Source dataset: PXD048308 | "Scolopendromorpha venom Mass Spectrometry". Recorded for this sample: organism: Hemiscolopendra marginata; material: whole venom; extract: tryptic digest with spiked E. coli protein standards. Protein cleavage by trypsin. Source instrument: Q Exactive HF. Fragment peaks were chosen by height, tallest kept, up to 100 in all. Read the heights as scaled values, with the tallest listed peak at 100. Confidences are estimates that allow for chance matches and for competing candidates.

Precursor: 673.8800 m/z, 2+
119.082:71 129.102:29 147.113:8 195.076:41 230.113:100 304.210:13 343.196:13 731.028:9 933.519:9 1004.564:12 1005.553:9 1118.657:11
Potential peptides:
#1 TQLADTLEKISK: 0.90
PTMs: none
Neutral mass: 1345.745 Da
Order not shown by the fragments: T1-Q2, D5-S11
Explained peaks: 230.113 is b2, 129.102 is y1-H2O, 343.196 is b3, 1004.564 is y9, 933.519 is y8, 147.113 is y1